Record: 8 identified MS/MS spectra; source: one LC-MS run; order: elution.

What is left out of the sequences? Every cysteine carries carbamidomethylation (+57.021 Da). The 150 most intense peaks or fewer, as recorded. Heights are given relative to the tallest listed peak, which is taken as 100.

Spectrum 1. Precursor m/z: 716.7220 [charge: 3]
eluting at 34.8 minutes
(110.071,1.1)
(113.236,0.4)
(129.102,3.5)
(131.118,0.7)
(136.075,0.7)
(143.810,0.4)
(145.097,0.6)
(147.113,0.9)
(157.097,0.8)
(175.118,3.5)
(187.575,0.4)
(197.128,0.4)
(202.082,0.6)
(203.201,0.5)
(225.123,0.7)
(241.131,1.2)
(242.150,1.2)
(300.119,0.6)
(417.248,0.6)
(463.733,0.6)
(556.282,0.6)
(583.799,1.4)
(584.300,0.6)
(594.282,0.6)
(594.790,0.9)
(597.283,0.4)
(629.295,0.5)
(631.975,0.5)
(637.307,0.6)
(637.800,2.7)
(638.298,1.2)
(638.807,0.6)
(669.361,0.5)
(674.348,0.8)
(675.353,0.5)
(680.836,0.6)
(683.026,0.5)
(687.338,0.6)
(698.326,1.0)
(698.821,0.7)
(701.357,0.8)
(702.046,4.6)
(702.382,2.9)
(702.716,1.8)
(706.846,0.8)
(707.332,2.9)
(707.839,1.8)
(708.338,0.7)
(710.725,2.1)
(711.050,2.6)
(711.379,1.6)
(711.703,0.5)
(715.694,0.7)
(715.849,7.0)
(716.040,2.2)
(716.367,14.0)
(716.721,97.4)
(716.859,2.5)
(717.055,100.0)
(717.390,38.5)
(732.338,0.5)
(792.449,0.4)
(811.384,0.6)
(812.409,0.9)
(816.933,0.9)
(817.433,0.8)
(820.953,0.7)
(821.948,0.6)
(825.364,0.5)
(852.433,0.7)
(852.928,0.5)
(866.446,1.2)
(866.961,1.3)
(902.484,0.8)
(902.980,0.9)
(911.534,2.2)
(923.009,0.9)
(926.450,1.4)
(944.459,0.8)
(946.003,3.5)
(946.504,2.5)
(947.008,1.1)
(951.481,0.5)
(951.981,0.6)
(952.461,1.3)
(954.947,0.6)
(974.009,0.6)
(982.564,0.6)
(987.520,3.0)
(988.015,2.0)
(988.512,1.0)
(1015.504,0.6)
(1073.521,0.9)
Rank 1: TRSYGSTASVRAPLGAGVIER - 99%
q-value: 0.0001 | Residues whose order the peaks leave open: T1-R2, S6-R11, P13-G17
What each peak is:
* 717.055 = precursor+++ isotope
* 716.721 = precursor+++
* 717.390 = precursor+++ 2nd isotope
* 175.118 = y1
* 946.003 = y19++
* 987.520 = b20++
* 711.050 = precursor-NH3+++
* 946.504 = y19++ isotope
* 911.534 = y9
* 710.725 = precursor-H2O+++
* 988.015 = b20++ isotope
* 711.379 = precursor-NH3+++ isotope
* 583.799 = b11++
* 242.150 = LGA internal
* 241.131 = b2-NH3
* 866.446 = b18++
* 947.008 = y19++ 2nd isotope
* 988.512 = b20++ 2nd isotope
* 816.933 = b17++
* 902.980 = y18++ isotope
* 923.009 = b19++
* 817.433 = b17++ isotope
* 902.484 = y18++
* 136.075 = imm. Y
* 820.953 = y17++
* 584.300 = b11++ isotope
* 982.564 = y10
* 417.248 = y3
* 792.449 = y16++

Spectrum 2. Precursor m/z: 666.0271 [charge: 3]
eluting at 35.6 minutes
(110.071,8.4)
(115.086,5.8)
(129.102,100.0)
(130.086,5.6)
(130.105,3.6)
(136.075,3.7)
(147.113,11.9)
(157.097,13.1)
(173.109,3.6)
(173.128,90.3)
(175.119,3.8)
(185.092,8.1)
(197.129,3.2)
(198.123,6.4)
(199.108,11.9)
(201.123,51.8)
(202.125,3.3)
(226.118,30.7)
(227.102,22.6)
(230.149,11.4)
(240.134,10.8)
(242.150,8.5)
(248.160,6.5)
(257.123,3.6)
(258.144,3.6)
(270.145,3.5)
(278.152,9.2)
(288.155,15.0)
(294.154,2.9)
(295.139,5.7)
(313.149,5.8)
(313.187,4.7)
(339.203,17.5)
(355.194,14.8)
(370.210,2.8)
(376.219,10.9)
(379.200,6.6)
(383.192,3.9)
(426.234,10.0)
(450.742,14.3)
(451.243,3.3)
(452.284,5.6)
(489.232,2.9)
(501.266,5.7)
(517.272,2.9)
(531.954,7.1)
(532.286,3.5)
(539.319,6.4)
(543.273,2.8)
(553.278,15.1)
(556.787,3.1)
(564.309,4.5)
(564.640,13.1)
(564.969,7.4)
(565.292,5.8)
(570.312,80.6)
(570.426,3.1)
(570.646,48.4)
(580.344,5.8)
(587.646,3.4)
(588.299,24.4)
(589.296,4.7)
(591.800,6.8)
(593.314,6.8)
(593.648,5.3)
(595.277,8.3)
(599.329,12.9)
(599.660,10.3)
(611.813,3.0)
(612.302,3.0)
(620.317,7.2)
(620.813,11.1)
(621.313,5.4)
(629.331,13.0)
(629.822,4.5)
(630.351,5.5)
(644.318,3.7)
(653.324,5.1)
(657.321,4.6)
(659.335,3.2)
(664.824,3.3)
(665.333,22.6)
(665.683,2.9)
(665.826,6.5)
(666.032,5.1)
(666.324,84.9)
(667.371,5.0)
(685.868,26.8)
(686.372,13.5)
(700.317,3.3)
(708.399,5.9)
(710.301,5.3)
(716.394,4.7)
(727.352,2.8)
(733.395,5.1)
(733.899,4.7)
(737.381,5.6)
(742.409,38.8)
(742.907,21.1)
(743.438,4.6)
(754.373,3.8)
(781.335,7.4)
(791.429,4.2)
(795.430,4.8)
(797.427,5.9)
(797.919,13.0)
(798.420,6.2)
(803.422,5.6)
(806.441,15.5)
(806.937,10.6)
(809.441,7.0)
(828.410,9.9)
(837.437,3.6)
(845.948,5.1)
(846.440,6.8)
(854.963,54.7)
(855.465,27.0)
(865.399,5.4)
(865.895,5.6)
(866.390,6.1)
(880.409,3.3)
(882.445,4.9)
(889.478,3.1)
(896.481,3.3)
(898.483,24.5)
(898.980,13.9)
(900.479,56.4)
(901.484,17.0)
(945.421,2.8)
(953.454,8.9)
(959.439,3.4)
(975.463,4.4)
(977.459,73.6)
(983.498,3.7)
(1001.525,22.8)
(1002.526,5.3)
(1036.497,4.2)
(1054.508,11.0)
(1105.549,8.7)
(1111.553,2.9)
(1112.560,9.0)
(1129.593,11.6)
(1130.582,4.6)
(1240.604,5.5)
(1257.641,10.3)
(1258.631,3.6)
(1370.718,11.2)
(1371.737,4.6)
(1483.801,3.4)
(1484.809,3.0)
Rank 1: SLSPQLLQQTPSKPDGATK - 99%
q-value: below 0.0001 | Residues whose order the peaks leave open: S1-L2, P14-D15, G16-A17
What each peak is:
* 129.102 = y1-H2O
* 173.128 = a2
* 570.312 = y16+++
* 900.479 = y9
* 854.963 = y16++
* 201.123 = b2
* 570.646 = y16+++ isotope
* 742.409 = y14++
* 226.118 = PQ internal
* 855.465 = y16++ isotope
* 685.868 = y13++
* 898.483 = y17++
* 588.299 = y6
* 1001.525 = y10
* 742.907 = y14++ isotope
* 339.203 = PQL internal
* 901.484 = y9 isotope
* 806.441 = y15++
* 288.155 = b3
* 450.742 = y9++
* 898.980 = y17++ isotope
* 686.372 = y13++ isotope
* 157.097 = SP-CO internal
* 629.331 = y12++
* 797.919 = y15-NH3++
* 199.108 = TP internal
* 147.113 = y1
* 1129.593 = y11
* 230.149 = y2-H2O
* 1370.718 = y13
* 620.813 = y12-NH3++
* 376.219 = y4
* 806.937 = y15++ isotope
* 1257.641 = y12
* 426.234 = LSPQ internal
* 1112.560 = y11-NH3
* 242.150 = QL internal
* 185.092 = SP internal
* 620.317 = y12-H2O++
* 248.160 = y2
* 198.123 = PQ-CO internal
* 798.420 = y15-NH3++ isotope
* 797.427 = y15-H2O++
* 708.399 = PQLLQQ internal
* 313.149 = SPQ internal
* 580.344 = PQLLQ internal
* 565.292 = y11++
* 295.139 = SPQ-H2O internal
* 501.266 = y10++
* 130.086 = y1-NH3
* 452.284 = PQLL internal
* 803.422 = y8
* 1240.604 = y12-NH3
* 621.313 = y12-NH3++ isotope
* 1002.526 = y10 isotope
* 733.395 = y14-H2O++
* 666.032 = precursor+++
* 716.394 = y7
* 313.187 = PSK internal
* 733.899 = y14-H2O++ isotope
* 130.105 = y1-H2O isotope
* 257.123 = QQ internal
* 270.145 = b3-H2O
* 1483.801 = y14
* 451.243 = y9++ isotope
* 202.125 = b2 isotope
* 889.478 = y17-H2O++
* 556.787 = y11-NH3++
* 1484.809 = y14 isotope
* 370.210 = LQQ internal

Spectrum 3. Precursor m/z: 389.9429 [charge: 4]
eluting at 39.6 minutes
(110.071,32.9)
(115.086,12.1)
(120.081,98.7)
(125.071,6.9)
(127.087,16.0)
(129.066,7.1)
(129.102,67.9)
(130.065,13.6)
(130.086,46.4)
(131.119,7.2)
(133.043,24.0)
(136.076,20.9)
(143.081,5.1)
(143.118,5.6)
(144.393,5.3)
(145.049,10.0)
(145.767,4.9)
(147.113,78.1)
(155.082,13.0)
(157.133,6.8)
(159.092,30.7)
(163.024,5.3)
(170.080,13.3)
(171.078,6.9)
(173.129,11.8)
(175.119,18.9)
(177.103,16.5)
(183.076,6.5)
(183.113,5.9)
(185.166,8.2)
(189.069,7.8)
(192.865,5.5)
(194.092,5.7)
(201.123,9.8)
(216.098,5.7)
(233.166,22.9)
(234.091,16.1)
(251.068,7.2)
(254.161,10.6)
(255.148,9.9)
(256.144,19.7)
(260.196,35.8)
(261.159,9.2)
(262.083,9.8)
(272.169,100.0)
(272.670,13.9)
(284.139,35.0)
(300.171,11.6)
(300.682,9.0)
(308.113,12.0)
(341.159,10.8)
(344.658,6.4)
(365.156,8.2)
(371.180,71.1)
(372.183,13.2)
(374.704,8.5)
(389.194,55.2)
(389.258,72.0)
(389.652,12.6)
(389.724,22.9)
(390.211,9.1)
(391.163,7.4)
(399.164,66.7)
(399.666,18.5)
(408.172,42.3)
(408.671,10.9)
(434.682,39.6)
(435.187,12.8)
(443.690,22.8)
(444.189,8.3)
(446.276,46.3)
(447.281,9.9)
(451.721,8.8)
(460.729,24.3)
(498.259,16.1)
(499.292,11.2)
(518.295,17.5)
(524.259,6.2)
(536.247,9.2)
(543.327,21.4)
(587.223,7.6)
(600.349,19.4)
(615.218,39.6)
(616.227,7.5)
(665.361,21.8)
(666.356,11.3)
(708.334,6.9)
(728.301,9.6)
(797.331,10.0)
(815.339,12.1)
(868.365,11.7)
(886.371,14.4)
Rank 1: CTTDHISAAGPWLK - 99%
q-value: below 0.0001 | Residues whose order the peaks leave open: C1-T2, T3-H5
What each peak is:
* 272.169 = y4++
* 147.113 = y1
* 129.102 = y1-H2O
* 399.164 = b7-H2O++
* 130.086 = y1-NH3
* 446.276 = y3
* 408.172 = b7++
* 615.218 = b5
* 434.682 = b8-H2O++
* 260.196 = y2
* 284.139 = PW internal
* 110.071 = imm. H
* 159.092 = imm. W
* 133.043 = a1
* 443.690 = b8++
* 543.327 = y4
* 256.144 = PW-CO internal
* 600.349 = y5
* 399.666 = b7-H2O++ isotope
* 234.091 = a2
* 127.087 = GP-CO internal
* 886.371 = b8
* 272.670 = y4++ isotope
* 155.082 = GP internal
* 435.187 = b8-H2O++ isotope
* 115.086 = AA-CO internal
* 815.339 = b7
* 308.113 = b5++
* 173.129 = IS-CO internal
* 868.365 = b8-H2O
* 300.171 = WL internal
* 408.671 = b7++ isotope
* 341.159 = GPW internal
* 797.331 = b7-H2O
* 447.281 = y3 isotope
* 201.123 = IS internal
* 262.083 = b2
* 728.301 = b6
* 300.682 = y5++
* 444.189 = b8++ isotope
* 587.223 = a5
* 616.227 = b5 isotope
* 129.066 = AG internal
* 183.113 = IS-H2O internal
* 143.081 = AA internal

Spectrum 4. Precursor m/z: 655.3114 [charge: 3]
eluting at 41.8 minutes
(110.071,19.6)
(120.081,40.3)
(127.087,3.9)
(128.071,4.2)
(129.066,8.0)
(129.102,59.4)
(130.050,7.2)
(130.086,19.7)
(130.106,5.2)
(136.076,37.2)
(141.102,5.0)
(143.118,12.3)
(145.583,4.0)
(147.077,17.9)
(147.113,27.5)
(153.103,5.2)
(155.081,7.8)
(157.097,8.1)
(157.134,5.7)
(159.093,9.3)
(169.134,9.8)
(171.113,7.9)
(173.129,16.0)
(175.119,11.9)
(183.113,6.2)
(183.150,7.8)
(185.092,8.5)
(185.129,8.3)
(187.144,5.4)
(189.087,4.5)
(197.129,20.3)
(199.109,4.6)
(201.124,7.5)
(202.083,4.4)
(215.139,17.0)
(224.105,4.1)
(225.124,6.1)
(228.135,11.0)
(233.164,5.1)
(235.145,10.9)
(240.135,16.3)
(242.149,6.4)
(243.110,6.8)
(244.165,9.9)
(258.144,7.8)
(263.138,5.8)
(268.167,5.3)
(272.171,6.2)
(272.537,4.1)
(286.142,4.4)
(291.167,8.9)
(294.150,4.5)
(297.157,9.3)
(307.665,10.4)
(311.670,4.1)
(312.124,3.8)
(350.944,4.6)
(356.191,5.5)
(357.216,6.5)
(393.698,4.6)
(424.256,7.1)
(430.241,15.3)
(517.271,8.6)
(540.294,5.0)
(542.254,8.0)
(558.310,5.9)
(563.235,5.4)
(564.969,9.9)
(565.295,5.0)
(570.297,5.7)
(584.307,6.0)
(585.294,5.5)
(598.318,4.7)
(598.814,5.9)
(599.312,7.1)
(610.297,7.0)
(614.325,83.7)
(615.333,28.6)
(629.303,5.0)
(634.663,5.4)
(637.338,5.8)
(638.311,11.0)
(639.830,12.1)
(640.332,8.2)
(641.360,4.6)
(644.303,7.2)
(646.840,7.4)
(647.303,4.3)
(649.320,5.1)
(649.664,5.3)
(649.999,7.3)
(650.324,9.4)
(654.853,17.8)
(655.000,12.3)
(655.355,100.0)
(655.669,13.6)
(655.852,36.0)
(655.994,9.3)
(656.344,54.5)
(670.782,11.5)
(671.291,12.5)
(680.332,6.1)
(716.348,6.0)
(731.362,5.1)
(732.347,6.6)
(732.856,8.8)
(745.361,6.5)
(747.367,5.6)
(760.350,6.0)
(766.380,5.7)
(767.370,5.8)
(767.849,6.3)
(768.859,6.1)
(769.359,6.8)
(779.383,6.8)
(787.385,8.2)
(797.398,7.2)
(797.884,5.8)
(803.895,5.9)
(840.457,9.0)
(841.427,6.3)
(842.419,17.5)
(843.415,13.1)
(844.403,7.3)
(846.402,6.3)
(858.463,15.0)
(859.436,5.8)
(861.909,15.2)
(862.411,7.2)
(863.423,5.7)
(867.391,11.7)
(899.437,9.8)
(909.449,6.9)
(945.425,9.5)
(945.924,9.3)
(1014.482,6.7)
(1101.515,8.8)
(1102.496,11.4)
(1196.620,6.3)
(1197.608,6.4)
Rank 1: INSVSSQFSDGPMPSPSAR - 99%
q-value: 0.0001 | Residues whose order the peaks leave open: I1-N2, S3-S5, S6-Q7, P16-A18
What each peak is:
* 614.325 = y6
* 120.081 = imm. F
* 615.333 = y6 isotope
* 842.419 = y8
* 430.241 = y4
* 843.415 = y8 isotope
* 175.119 = y1
* 228.135 = b2
* 307.665 = y6++
* 899.437 = y9
* 297.157 = b3-H2O
* 1101.515 = y11
* 517.271 = y5
* 542.254 = y11-H2O++
* 1014.482 = y10
* 732.347 = y14++
* 745.361 = y7
* 846.402 = b8-NH3
* 716.348 = b7
* 570.297 = b6-H2O

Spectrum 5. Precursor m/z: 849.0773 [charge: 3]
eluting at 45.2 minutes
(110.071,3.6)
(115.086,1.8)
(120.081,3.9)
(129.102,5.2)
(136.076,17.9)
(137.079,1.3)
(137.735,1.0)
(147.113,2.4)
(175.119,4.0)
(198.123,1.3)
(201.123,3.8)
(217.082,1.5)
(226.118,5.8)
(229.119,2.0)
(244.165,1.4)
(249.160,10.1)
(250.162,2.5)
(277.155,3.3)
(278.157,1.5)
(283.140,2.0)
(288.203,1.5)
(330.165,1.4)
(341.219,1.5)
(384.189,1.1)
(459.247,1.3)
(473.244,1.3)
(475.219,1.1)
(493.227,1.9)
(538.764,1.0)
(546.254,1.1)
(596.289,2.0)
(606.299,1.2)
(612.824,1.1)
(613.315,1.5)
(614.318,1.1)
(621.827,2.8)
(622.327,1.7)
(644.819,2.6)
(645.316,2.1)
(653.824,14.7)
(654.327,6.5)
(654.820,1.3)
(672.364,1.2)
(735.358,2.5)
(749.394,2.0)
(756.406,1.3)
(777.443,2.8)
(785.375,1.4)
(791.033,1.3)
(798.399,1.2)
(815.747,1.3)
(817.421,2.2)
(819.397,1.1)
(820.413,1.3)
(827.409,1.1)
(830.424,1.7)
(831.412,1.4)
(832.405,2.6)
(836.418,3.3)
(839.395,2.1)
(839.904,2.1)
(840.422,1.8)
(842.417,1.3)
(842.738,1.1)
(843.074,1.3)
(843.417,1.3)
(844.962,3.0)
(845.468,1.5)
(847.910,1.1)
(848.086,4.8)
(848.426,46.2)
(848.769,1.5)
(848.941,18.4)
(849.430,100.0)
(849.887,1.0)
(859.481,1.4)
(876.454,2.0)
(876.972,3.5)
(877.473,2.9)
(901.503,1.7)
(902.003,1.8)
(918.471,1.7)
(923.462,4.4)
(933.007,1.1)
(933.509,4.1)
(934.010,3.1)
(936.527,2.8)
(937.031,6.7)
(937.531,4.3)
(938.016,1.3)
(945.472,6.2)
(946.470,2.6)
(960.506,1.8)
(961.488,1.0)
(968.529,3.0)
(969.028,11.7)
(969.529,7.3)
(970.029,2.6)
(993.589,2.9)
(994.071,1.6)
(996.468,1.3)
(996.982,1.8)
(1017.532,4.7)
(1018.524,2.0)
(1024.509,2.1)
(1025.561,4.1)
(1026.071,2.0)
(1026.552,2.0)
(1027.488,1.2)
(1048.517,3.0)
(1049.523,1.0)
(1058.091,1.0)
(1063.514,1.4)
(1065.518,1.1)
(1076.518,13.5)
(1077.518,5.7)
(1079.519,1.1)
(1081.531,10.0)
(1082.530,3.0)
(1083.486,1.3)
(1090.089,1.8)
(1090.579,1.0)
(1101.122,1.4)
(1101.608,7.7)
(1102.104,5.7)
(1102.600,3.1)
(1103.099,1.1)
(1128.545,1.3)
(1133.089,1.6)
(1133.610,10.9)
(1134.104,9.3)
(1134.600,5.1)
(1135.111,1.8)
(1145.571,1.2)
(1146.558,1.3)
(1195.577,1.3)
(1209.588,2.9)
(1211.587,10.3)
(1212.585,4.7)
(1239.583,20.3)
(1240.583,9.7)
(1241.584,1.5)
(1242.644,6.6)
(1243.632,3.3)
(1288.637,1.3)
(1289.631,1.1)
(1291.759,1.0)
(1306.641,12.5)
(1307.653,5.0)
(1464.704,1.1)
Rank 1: GVAERTPSFMYPQGTSSSQM(+15.99)VLR - 99%
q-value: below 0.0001 | Residues whose order the peaks leave open: G1-F9, S18-V21
What each peak is:
* 1239.583 = b11
* 136.076 = imm. Y
* 653.824 = y12++
* 1076.518 = b10
* 1306.641 = y12
* 1211.587 = a11
* 1081.531 = y10
* 1240.583 = b11 isotope
* 1242.644 = y12-CH4SO
* 654.327 = y12++ isotope
* 945.472 = b9
* 226.118 = PQ internal
* 1077.518 = b10 isotope
* 129.102 = a2
* 1307.653 = y12 isotope
* 1212.585 = a11 isotope
* 1017.532 = y10-CH4SO
* 923.462 = y8
* 175.119 = y1
* 120.081 = imm. F
* 1082.530 = y10 isotope
* 1209.588 = y11
* 621.827 = y12-CH4SO++
* 644.819 = y12-H2O++
* 946.470 = b9 isotope
* 735.358 = y13++
* 645.316 = y12-H2O++ isotope
* 1024.509 = y9
* 283.140 = PQG internal
* 749.394 = y6
* 596.289 = y11-H2O++
* 960.506 = y9-CH4SO
* 622.327 = y12-CH4SO++ isotope
* 1241.584 = b11 2nd isotope
* 288.203 = y2
* 1063.514 = y10-H2O
* 198.123 = PQ-CO internal
* 1288.637 = y12-H2O
* 137.079 = imm. Y isotope
* 473.244 = b9++
* 819.397 = y7-NH3
* 1464.704 = b13
* 384.189 = PQGT internal
* 1289.631 = y12-H2O isotope
* 538.764 = b10++

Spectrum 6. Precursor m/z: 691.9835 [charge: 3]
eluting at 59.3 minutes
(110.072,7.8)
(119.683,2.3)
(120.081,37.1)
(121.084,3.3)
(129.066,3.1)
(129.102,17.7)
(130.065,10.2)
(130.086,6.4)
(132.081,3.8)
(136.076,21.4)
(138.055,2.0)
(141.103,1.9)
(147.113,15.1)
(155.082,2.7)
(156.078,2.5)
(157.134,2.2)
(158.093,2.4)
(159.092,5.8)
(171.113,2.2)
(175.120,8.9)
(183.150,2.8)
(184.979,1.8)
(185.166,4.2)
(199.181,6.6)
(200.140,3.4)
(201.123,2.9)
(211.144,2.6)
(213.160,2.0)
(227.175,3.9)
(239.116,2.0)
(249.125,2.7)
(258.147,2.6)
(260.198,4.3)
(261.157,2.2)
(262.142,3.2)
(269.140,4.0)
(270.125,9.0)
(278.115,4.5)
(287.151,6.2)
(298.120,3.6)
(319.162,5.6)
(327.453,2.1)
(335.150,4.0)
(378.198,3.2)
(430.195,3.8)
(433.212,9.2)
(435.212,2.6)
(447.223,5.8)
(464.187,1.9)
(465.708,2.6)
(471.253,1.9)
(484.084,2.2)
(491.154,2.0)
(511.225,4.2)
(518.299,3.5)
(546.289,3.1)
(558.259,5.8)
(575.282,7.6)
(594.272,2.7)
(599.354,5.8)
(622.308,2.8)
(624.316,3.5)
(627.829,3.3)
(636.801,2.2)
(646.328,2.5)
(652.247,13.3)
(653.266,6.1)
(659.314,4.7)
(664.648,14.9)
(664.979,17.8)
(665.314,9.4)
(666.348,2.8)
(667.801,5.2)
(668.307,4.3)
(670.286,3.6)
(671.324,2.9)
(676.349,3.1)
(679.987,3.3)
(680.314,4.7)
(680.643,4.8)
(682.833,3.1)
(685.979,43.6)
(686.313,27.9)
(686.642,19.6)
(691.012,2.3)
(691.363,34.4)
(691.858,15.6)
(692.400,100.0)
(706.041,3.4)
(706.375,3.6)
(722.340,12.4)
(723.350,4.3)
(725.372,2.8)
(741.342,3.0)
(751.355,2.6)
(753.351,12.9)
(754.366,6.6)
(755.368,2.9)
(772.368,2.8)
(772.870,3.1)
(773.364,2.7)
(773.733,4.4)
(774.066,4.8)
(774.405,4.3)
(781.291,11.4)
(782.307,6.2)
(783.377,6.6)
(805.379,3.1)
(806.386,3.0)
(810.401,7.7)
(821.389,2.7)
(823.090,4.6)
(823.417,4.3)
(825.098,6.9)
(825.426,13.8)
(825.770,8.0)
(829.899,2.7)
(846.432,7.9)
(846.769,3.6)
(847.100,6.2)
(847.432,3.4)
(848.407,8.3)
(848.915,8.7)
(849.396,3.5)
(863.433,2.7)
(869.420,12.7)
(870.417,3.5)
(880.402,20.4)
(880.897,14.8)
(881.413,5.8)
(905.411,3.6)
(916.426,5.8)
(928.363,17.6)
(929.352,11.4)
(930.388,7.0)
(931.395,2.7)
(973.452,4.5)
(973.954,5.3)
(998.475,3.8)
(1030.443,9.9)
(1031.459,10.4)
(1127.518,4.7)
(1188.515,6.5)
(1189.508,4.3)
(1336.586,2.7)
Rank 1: QWTDRIM(+15.99)EEFFQQGDK - 99%
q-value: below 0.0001 | Residues whose order the peaks leave open: T3-D4, R5-M7
What each peak is:
* 685.979 = precursor-H2O+++
* 120.081 = imm. F
* 686.313 = precursor-H2O+++ isotope
* 880.402 = y14++
* 686.642 = precursor-H2O+++ 2nd isotope
* 129.102 = y1-H2O
* 147.113 = y1
* 880.897 = y14++ isotope
* 869.420 = y7
* 722.340 = y6
* 848.915 = y14-CH4SO++ isotope
* 848.407 = y14-CH4SO++
* 575.282 = y5
* 783.377 = b6-NH3
* 1188.515 = b9-NH3
* 130.086 = y1-NH3
* 287.151 = a2
* 447.223 = y4
* 159.092 = imm. W
* 558.259 = y5-NH3
* 319.162 = y3
* 973.954 = y15++ isotope
* 667.801 = b10-H2O++
* 1127.518 = y9
* 973.452 = y15++
* 1189.508 = b9-NH3 isotope
* 723.350 = y6 isotope
* 668.307 = b10-H2O++ isotope
* 998.475 = y8
* 430.195 = y4-NH3
* 298.120 = b2-NH3
* 670.286 = b5-NH3
* 870.417 = y7 isotope
* 121.084 = imm. F isotope
* 262.142 = y2
* 772.870 = y12++ isotope
* 741.342 = b11-H2O++
* 772.368 = y12++
* 773.364 = y12++ 2nd isotope
* 594.272 = b9-H2O++
* 465.708 = b7-NH3++
* 435.212 = y7++

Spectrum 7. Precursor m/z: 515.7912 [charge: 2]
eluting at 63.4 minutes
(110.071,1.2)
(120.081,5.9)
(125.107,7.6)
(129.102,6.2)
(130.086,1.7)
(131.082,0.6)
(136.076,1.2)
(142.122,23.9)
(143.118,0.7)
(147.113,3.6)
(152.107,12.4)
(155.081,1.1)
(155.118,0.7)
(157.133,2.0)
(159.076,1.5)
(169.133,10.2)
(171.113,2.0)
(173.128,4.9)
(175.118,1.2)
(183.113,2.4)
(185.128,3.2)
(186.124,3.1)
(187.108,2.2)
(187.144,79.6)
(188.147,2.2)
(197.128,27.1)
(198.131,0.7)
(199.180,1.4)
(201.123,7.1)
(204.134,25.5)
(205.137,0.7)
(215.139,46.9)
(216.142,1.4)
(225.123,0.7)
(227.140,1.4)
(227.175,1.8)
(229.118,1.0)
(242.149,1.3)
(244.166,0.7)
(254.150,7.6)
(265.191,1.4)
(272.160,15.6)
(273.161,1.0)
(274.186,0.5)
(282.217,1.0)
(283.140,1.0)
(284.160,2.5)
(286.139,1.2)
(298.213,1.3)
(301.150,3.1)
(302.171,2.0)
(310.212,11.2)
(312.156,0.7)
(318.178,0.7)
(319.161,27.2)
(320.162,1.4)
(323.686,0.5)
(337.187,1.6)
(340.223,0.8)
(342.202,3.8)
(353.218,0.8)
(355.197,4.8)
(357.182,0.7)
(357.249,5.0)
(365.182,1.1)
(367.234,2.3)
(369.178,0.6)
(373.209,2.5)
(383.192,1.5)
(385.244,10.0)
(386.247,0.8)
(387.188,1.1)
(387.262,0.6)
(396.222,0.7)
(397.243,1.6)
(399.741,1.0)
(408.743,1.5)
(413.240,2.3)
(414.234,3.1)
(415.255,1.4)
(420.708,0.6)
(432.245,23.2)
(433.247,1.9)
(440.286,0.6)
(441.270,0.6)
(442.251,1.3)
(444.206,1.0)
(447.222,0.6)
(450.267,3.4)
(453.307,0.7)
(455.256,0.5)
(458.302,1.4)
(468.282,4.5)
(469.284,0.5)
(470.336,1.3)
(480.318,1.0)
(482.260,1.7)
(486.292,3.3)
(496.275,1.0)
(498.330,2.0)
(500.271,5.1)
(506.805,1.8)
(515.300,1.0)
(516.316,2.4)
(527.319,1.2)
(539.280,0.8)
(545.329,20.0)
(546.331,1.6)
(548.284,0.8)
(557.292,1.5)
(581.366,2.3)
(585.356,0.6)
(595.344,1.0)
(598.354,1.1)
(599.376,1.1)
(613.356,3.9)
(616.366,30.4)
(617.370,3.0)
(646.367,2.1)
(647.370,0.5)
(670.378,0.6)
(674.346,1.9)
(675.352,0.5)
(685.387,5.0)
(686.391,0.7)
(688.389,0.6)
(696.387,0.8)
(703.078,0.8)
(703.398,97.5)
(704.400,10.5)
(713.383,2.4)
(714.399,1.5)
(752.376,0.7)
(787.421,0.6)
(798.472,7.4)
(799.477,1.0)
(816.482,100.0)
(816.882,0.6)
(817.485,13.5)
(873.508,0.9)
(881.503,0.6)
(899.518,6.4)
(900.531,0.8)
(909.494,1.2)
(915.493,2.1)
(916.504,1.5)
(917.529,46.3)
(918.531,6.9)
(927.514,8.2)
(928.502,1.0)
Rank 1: TVTISPLDGK - 90%
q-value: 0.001 | Residues whose order the peaks leave open: T1-V2, S5-P6
What each peak is:
* 319.161 = y3
* 204.134 = y2
* 432.245 = y4
* 201.123 = b2
* 129.102 = y1-H2O
* 173.128 = a2
* 147.113 = y1
* 186.124 = y2-H2O
* 414.234 = y4-H2O
* 301.150 = y3-H2O
* 284.160 = b3-H2O
* 183.113 = b2-H2O
* 187.108 = y2-NH3
* 302.171 = b3
* 433.247 = y4 isotope
* 130.086 = y1-NH3
* 397.243 = b4-H2O
* 320.162 = y3 isotope
* 415.255 = b4
* 205.137 = y2 isotope
* 387.262 = a4

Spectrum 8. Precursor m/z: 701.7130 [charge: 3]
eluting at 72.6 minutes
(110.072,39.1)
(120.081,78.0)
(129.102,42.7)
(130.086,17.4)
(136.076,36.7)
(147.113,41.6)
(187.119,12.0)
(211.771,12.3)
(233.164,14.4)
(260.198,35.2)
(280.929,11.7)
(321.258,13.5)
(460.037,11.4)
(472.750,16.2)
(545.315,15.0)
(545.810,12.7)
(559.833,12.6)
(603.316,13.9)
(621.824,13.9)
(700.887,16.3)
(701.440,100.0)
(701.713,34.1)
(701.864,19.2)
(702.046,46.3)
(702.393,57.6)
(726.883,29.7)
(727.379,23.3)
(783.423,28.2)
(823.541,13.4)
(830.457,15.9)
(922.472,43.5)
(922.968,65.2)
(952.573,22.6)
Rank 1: AGLLQRALEHFTDLYDIK - 90%
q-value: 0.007 | Residues whose order the peaks leave open: A1-E9, F11-D13, Y15-D16
What each peak is:
* 120.081 = imm. F
* 922.968 = y15-NH3++
* 702.046 = precursor+++ isotope
* 922.472 = b16++
* 129.102 = y1-H2O
* 147.113 = y1
* 110.072 = imm. H
* 136.076 = imm. Y
* 260.198 = y2
* 701.713 = precursor+++
* 726.883 = b13++
* 783.423 = b14++
* 727.379 = b13++ isotope
* 952.573 = b9
* 130.086 = y1-NH3
* 545.315 = b10++

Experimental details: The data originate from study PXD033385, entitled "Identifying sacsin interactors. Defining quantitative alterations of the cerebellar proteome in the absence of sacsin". The study covers Homo sapiens and Mus musculus. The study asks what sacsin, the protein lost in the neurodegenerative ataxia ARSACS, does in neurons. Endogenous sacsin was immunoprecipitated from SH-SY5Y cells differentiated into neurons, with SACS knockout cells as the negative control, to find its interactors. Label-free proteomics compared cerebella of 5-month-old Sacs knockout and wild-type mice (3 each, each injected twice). Recorded for this sample: strain: C57BL/6; material: cerebellum; genotype: Sacs knockout; extract: whole tissue lysate (8 M urea); method: Orbitrap Exploris 480. Peptides were produced with trypsin as the protease. Peptides were fragmented with HCD.